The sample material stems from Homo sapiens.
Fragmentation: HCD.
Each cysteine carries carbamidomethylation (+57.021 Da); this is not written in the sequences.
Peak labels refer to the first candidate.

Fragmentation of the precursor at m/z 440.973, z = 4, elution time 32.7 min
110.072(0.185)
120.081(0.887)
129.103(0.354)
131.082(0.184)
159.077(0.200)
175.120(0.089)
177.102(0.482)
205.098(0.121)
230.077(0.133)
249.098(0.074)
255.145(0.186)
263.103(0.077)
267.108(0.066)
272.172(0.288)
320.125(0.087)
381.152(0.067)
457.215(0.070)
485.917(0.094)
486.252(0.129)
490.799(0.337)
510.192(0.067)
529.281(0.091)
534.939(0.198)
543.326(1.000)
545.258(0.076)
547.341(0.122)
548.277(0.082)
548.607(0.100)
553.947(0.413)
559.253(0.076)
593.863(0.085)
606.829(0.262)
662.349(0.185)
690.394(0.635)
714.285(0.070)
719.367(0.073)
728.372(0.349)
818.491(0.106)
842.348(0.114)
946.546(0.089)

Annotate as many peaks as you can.
  175.120 y1 +R
  272.172 y2 +P
  543.326 y5 +TGL
  690.394 y6 +F
  818.491 y7 +K
  946.546 y8 +Q
  606.829 y10++ +HE
  728.372 y12++ +DQ
  485.917 y12+++
  534.939 y13+++ +F
  553.947 y14+++ +G
  159.077 b2 +TG
  255.145 y2-NH3
  662.349 y11-NH3++
  719.367 y12-H2O++
  131.082 a2
  177.102 internal GF-CO
  205.098 internal GF
  249.098 internal HE-H2O
  263.103 internal FD
  267.108 internal HE
  320.125 internal GFD
  381.152 internal DQH
  510.192 internal DQHE
  110.072 imm(H)
  120.081 imm(F)
  486.252 y12+++ M+1

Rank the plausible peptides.
TGFDQHEQKFTGLPR
Confidence: 0.99

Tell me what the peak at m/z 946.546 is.
The ion observed at m/z 946.546 is y8. It represents the last 8 residues (QKFTGLPR), charge 1+.